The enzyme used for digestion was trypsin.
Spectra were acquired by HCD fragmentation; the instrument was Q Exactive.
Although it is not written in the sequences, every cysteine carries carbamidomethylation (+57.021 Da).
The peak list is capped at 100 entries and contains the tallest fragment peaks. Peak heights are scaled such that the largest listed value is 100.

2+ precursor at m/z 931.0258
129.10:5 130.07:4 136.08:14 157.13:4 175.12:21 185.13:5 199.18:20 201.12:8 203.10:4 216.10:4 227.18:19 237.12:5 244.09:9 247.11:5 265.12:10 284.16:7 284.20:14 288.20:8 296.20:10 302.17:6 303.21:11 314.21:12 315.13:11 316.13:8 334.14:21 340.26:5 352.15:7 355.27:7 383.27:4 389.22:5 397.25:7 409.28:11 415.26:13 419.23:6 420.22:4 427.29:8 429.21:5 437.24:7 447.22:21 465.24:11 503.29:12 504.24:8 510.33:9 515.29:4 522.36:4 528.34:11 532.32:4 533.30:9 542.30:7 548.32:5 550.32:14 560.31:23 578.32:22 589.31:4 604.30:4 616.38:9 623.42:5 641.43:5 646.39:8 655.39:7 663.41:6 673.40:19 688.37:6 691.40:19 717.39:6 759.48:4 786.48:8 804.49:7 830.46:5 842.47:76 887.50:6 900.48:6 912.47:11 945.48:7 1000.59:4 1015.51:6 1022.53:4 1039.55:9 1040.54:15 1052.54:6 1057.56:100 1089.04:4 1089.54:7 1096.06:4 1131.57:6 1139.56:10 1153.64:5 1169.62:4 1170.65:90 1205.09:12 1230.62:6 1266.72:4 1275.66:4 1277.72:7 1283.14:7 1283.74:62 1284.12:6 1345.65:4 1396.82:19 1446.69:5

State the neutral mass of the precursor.
1860.037 Da, calculated as (m/z − 1.00728) × 2.

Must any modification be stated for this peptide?
No, none.

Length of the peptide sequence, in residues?
Its length is 16 residues.

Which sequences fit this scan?
YTSLLLLQSPELSQIR
Certainty: confident, 99%

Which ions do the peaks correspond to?
175.12: y1, 288.20: y2, 503.29: y4, 616.38: y5, 842.47: y7, 1057.56: y9, 1170.65: y10, 1283.74: y11, 1396.82: y12, 265.12: b2, 352.15: b3, 465.24: b4, 578.32: b5, 691.40: b6, 804.49: b7, 1039.55: y9-H2O, 1040.54: y9-NH3, 1266.72: y11-NH3, 247.11: b2-H2O, 334.14: b3-H2O, 447.22: b4-H2O, 560.31: b5-H2O, 786.48: b7-H2O, 237.12: a2, 437.24: a4, 550.32: a5, 663.41: a6, 199.18: int LL-CO, 201.12: int SL, 216.10: int QS, 227.18: int LL, 284.16: int TSL-H2O, 296.20: int SLL-H2O, 302.17: int TSL, 314.21: int SLL, 340.26: int LLL, 415.26: int TSLL, 427.29: int SLLL, 136.08: imm. Y

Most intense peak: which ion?
m/z 1057.56 corresponds to y9, i.e. the last 9 residues (QSPELSQIR), charge 1+.